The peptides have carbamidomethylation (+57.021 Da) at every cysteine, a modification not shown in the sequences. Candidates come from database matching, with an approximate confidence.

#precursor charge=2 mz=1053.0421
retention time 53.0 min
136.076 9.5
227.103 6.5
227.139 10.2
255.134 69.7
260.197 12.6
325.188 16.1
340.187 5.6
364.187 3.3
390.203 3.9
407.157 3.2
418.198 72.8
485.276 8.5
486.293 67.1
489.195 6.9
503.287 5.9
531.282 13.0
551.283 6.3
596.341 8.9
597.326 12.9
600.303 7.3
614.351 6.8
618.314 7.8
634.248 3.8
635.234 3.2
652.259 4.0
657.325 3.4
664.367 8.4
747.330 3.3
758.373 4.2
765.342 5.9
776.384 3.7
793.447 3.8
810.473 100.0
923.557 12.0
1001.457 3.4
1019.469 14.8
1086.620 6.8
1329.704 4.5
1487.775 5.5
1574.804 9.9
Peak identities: 810.473: y7, 418.198: b3, 255.134: b2, 486.293: y4, 325.188: internal PVQ, 1019.469: b9, 531.282: b4, 597.326: y5-NH3, 260.197: y2, 923.557: y8, 227.139: a2, 1574.804: y14, 136.076: imm(Y), 596.341: y5-H2O, 664.367: internal PVQPEL, 618.314: b5, 600.303: b5-H2O, 614.351: y5, 1086.620: y9, 227.103: internal PE, 551.283: internal PVQPE, 503.287: a4, 340.187: internal PEL, 1487.775: y13, 1329.704: y11, 758.373: b7-H2O, 390.203: a3, 793.447: y7-NH3, 776.384: b7, 657.325: b6-H2O, 1001.457: b9-H2O, 364.187: internal YIS, 407.157: internal NEY
Rank 1: [Delta:H(2)C(2)]-LDYISGTNEYIPVQPELK (prob. 0.90)
Cleavages seen: 11 of 17
Observed mass: 2104.070 Da
Order not shown by the fragments: L1-D2, G6-T7, N8-E9, P12-V13, P15-E16, L17-K18

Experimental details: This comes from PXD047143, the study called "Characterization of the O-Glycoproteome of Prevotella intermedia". The sample under study is from Prevotella intermedia ATCC 25611 = DSM 20706. Sample conditions: strain: ATCC 25611. Enzyme used for proteolysis: trypsin. Instrument used: Orbitrap Fusion Lumos.